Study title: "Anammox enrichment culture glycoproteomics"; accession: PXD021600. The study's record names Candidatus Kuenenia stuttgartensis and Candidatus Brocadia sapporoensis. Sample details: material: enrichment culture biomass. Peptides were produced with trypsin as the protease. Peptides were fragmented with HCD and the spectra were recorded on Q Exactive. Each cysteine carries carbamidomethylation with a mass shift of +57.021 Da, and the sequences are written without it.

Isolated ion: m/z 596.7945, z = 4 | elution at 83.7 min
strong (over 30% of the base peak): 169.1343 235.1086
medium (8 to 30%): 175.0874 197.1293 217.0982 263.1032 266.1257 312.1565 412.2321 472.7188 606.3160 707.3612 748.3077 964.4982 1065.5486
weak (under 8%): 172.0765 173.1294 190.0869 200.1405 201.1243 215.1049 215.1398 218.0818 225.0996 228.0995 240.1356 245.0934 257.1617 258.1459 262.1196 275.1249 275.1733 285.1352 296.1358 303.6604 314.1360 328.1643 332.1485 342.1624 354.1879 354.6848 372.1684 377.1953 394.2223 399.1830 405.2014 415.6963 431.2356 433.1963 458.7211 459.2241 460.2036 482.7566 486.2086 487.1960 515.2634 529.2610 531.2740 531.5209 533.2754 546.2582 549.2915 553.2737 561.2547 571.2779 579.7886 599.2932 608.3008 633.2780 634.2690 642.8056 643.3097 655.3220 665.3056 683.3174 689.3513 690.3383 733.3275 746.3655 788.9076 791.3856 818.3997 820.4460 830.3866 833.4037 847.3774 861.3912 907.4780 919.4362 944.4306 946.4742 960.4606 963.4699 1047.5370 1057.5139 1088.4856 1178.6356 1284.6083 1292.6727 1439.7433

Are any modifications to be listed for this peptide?
No.

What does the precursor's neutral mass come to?
Using (m/z − 1.00728) × 4, the mass is 2383.149 Da.

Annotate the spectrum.
275.1733 (y2+ +QK), 412.2321 (y3+ +H), 549.2915 (y4+ +H), 606.3160 (y5+ +G), 303.6604 (y5++), 707.3612 (y6+ +T), 354.1879 (y6++), 820.4460 (y7+ +I), 907.4780 (y8+ +S), 964.4982 (y9+ +G), 482.7566 (y9++), 1065.5486 (y10+ +T), 533.2754 (y10++), 1178.6356 (y11+ +I), 1292.6727 (y12+ +N), 1439.7433 (y13+ +F), 788.9076 (y14++ +H), 963.4699 (y17++ +DFS), 263.1032 (b2+ +DF), 459.2241 (b4+ +PV), 257.1617 (y2-H2O+), 258.1459 (y2-NH3+), 394.2223 (y3-H2O+), 689.3513 (y6-H2O+), 690.3383 (y6-NH3+), 1047.5370 (y10-H2O+), 245.0934 (b2-H2O+), 830.3866 (b15-H2O++), 235.1086 (a2+), 169.1343 (int(PV-CO)), 173.1294 (int(SI-CO)), 197.1293 (int(PV)), 201.1243 (int(SI)), 215.1049 (int(VD)), 215.1398 (int(IT)), 225.0996 (int(SH)), 262.1196 (int(FN)), 266.1257 (int(HQ)), 275.1249 (int(HH)), 285.1352 (int(HF)), 296.1358 (int(TGH)), 312.1565 (int(PVD)), 332.1485 (int(GHH)), 372.1684 (int(FSH)), 433.1963 (int(TGHH)), 460.2036 (int(GHHQ)), 486.2086 (int(SHFN)), 487.1960 (int(DFSH)), 546.2582 (int(PVDFS)), 683.3174 (int(PVDFSH))

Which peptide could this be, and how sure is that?
#1 DFPVDFSHFNITGSITGHHQK (0.99)

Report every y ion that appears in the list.
y2, y3, y4, y5, y6, y7, y8, y9, y10, y11, y12, y13, y14 and y17.